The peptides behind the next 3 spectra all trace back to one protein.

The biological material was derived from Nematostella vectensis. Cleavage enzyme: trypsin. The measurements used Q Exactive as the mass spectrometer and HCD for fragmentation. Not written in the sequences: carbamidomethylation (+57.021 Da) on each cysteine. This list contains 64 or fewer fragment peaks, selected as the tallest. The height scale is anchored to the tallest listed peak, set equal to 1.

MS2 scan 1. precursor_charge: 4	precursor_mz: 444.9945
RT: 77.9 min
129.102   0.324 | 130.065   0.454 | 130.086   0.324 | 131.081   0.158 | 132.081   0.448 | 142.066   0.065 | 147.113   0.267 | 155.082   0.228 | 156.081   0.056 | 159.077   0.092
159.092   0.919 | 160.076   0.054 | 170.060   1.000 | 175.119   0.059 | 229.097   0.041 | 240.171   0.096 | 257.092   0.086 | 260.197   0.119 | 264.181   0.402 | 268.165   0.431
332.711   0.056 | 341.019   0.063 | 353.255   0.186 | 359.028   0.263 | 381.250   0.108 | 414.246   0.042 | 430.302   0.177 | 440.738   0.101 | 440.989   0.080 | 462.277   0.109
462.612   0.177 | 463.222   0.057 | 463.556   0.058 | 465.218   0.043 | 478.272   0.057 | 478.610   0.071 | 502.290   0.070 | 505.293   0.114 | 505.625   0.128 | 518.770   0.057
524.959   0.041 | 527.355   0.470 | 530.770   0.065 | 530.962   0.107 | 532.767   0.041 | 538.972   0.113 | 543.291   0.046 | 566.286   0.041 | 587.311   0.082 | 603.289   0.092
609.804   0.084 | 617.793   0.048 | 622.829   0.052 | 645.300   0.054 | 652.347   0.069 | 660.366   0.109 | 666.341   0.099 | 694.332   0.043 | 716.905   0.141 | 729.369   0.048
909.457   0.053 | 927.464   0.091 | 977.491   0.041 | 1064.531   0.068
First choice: WSAIDRWPTHPGLIK
ID confidence: 99%
Runners-up: none close
Explained peaks:
129.102   0.324 = y1-H2O | 130.065   0.454 = ? | 130.086   0.324 = y1-NH3 | 131.081   0.158 = ? | 132.081   0.448 = ? | 142.066   0.065 = ? | 147.113   0.267 = y1 | 155.082   0.228 = ? | 156.081   0.056 = ? | 159.077   0.092 = ?
159.092   0.919 = imm. W | 160.076   0.054 = ? | 170.060   1.000 = ? | 175.119   0.059 = ? | 229.097   0.041 = ? | 240.171   0.096 = ? | 257.092   0.086 = ? | 260.197   0.119 = y2 | 264.181   0.402 = y5 2+ | 268.165   0.431 = internal PGL
332.711   0.056 = y6 2+ | 341.019   0.063 = ? | 353.255   0.186 = ? | 359.028   0.263 = ? | 381.250   0.108 = internal PGLI | 414.246   0.042 = ? | 430.302   0.177 = y4 | 440.738   0.101 = parent-NH3 4+ | 440.989   0.080 = parent-NH3 4+ 13C | 462.277   0.109 = ?
462.612   0.177 = ? | 463.222   0.057 = ? | 463.556   0.058 = ? | 465.218   0.043 = ? | 478.272   0.057 = y12 3+ | 478.610   0.071 = y12 3+ 13C | 502.290   0.070 = ? | 505.293   0.114 = ? | 505.625   0.128 = ? | 518.770   0.057 = ?
524.959   0.041 = ? | 527.355   0.470 = y5 | 530.770   0.065 = ? | 530.962   0.107 = y14 3+ | 532.767   0.041 = ? | 538.972   0.113 = ? | 543.291   0.046 = ? | 566.286   0.041 = ? | 587.311   0.082 = ? | 603.289   0.092 = ?
609.804   0.084 = ? | 617.793   0.048 = ? | 622.829   0.052 = ? | 645.300   0.054 = ? | 652.347   0.069 = ? | 660.366   0.109 = y11 2+ | 666.341   0.099 = ? | 694.332   0.043 = b12-NH3 2+ | 716.905   0.141 = y12 2+ | 729.369   0.048 = b6
909.457   0.053 = ? | 927.464   0.091 = ? | 977.491   0.041 = ? | 1064.531   0.068 = ?

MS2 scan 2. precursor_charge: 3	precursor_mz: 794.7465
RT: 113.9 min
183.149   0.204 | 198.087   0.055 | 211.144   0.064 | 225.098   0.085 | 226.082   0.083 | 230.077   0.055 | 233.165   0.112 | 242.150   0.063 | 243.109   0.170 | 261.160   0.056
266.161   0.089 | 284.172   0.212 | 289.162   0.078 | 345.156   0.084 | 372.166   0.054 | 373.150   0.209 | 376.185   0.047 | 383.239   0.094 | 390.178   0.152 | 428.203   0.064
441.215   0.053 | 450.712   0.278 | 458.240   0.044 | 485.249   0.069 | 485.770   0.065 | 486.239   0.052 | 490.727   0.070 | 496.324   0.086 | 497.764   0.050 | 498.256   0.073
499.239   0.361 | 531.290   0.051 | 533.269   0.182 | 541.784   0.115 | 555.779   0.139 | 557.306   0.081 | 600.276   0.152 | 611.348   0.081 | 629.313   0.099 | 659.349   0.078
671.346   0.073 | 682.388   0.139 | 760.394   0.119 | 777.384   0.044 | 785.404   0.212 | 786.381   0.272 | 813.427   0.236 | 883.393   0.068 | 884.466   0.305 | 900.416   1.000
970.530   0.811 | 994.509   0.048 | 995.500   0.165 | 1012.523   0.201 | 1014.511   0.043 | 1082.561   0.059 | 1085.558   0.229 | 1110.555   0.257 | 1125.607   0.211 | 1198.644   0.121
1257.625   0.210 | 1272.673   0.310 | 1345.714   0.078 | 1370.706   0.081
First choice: RAESLNDNPIFIQAMADIVHK
ID confidence: 99%
Runners-up: none close
Explained peaks:
183.149   0.204 = internal PI-CO | 198.087   0.055 = ? | 211.144   0.064 = internal PI | 225.098   0.085 = ? | 226.082   0.083 = ? | 230.077   0.055 = internal ND | 233.165   0.112 = internal IF-CO | 242.150   0.063 = internal IQ | 243.109   0.170 = ? | 261.160   0.056 = internal IF
266.161   0.089 = y2-H2O | 284.172   0.212 = y2 | 289.162   0.078 = ? | 345.156   0.084 = ? | 372.166   0.054 = ? | 373.150   0.209 = ? | 376.185   0.047 = ? | 383.239   0.094 = y3 | 390.178   0.152 = ? | 428.203   0.064 = ?
441.215   0.053 = ? | 450.712   0.278 = b8 2+ | 458.240   0.044 = ? | 485.249   0.069 = ? | 485.770   0.065 = ? | 486.239   0.052 = ? | 490.727   0.070 = b9-NH3 2+ | 496.324   0.086 = y4 | 497.764   0.050 = y9-H2O 2+ | 498.256   0.073 = y9-NH3 2+
499.239   0.361 = b9 2+ | 531.290   0.051 = ? | 533.269   0.182 = ? | 541.784   0.115 = ? | 555.779   0.139 = b10 2+ | 557.306   0.081 = b5 | 600.276   0.152 = ? | 611.348   0.081 = y5 | 629.313   0.099 = b11 2+ | 659.349   0.078 = ?
671.346   0.073 = b6 | 682.388   0.139 = y6 | 760.394   0.119 = ? | 777.384   0.044 = ? | 785.404   0.212 = b14 2+ | 786.381   0.272 = b7 | 813.427   0.236 = y7 | 883.393   0.068 = b8-NH3 | 884.466   0.305 = y8 | 900.416   1.000 = b8
970.530   0.811 = ? | 994.509   0.048 = y9-H2O | 995.500   0.165 = y9-NH3 | 1012.523   0.201 = y9 | 1014.511   0.043 = ? | 1082.561   0.059 = a10 | 1085.558   0.229 = ? | 1110.555   0.257 = b10 | 1125.607   0.211 = y10 | 1198.644   0.121 = ?
1257.625   0.210 = b11 | 1272.673   0.310 = y11 | 1345.714   0.078 = ? | 1370.706   0.081 = b12

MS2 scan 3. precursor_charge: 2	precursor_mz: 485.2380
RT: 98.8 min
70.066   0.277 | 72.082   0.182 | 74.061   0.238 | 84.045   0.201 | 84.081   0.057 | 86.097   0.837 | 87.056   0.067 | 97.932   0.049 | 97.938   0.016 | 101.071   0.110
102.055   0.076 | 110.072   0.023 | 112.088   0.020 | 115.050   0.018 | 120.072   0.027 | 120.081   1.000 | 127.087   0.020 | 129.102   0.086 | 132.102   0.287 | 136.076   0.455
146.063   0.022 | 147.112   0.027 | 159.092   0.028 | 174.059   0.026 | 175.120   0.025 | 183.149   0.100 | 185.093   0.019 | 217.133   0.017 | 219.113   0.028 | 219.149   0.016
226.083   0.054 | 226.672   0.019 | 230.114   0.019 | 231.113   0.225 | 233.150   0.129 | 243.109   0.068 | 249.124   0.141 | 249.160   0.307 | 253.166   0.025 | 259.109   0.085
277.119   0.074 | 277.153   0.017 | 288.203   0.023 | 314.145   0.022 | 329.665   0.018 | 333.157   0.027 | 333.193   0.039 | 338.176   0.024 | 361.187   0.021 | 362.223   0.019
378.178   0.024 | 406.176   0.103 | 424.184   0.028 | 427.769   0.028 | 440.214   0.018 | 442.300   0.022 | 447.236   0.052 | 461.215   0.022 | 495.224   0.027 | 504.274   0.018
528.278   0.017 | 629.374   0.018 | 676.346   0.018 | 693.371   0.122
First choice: EFFANQTL
ID confidence: 95%
Runners-up: none close
Explained peaks:
70.066   0.277 = ? | 72.082   0.182 = ? | 74.061   0.238 = imm. T | 84.045   0.201 = imm. E-H2O | 84.081   0.057 = ? | 86.097   0.837 = imm. L/I | 87.056   0.067 = imm. N | 97.932   0.049 = ? | 97.938   0.016 = ? | 101.071   0.110 = imm. Q
102.055   0.076 = a1 | 110.072   0.023 = ? | 112.088   0.020 = ? | 115.050   0.018 = ? | 120.072   0.027 = ? | 120.081   1.000 = imm. F | 127.087   0.020 = ? | 129.102   0.086 = ? | 132.102   0.287 = y1 | 136.076   0.455 = ?
146.063   0.022 = ? | 147.112   0.027 = ? | 159.092   0.028 = ? | 174.059   0.026 = ? | 175.120   0.025 = ? | 183.149   0.100 = ? | 185.093   0.019 = ? | 217.133   0.017 = ? | 219.113   0.028 = internal FA | 219.149   0.016 = ?
226.083   0.054 = ? | 226.672   0.019 = ? | 230.114   0.019 = internal QT | 231.113   0.225 = ? | 233.150   0.129 = y2 | 243.109   0.068 = internal NQ | 249.124   0.141 = a2 | 249.160   0.307 = ? | 253.166   0.025 = ? | 259.109   0.085 = b2-H2O
277.119   0.074 = b2 | 277.153   0.017 = ? | 288.203   0.023 = ? | 314.145   0.022 = internal ANQ | 329.665   0.018 = ? | 333.157   0.027 = internal FAN | 333.193   0.039 = ? | 338.176   0.024 = ? | 361.187   0.021 = ? | 362.223   0.019 = ?
378.178   0.024 = ? | 406.176   0.103 = b3-H2O | 424.184   0.028 = b3 | 427.769   0.028 = ? | 440.214   0.018 = ? | 442.300   0.022 = ? | 447.236   0.052 = ? | 461.215   0.022 = internal FANQ | 495.224   0.027 = b4 | 504.274   0.018 = ?
528.278   0.017 = y5-H2O | 629.374   0.018 = ? | 676.346   0.018 = ? | 693.371   0.122 = ?

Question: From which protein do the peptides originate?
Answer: Ferrochelatase (NEMVEDRAFT_v1g186132, A7S629).

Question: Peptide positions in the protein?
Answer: WSAIDRWPTHPGLIK (205-219), RAESLNDNPIFIQAMADIVHK (351-371), EFFANQTL (400-407).

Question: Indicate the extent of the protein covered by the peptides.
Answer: covered=44; length=407 residues; coverage=11%